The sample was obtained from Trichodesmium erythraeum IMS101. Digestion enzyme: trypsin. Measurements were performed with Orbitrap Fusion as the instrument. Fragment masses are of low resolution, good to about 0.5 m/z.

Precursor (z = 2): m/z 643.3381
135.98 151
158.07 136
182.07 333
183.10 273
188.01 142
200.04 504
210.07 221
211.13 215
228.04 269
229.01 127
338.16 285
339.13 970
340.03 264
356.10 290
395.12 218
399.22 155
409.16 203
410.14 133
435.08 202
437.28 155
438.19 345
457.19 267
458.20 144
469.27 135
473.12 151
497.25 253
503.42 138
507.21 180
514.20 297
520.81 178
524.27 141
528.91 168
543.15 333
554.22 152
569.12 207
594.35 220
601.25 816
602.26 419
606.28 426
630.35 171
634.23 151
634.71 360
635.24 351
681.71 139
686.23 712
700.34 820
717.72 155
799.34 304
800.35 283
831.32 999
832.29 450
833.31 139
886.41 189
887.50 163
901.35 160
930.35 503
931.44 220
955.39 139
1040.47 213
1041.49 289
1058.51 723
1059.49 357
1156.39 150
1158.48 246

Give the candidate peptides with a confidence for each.
#1 QVQVMVSGPGAGR	secure

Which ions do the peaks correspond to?
200.04 = a2 | 210.07 = b2-H2O | 228.04 = b2 | 338.16 = b3-H2O | 339.13 = b3-NH3 | 356.10 = b3 | 437.28 = b4-H2O | 438.19 = b4-NH3 | 457.19 = y5 | 514.20 = y6 | 569.12 = b5-NH3 | 601.25 = y7 | 602.26 = y7 isotope | 634.71 = precursor-H2O++ | 635.24 = precursor-NH3++ | 700.34 = y8 | 831.32 = y9 | 832.29 = y9 isotope | 930.35 = y10 | 931.44 = y10 isotope | 955.39 = a10 | 1040.47 = y11-H2O | 1041.49 = y11-NH3 | 1058.51 = y11 | 1059.49 = y11 isotope

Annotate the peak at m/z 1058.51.
The ion observed at m/z 1058.51 is y11. It represents the last 11 residues (QVMVSGPGAGR), charge 1+.

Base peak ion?
Ion y9 is the peak at m/z 831.32: the last 9 residues (MVSGPGAGR), charge 1+.

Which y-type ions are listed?
y5, y6, y7, y8, y9, y10 and y11.

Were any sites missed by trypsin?
It has none.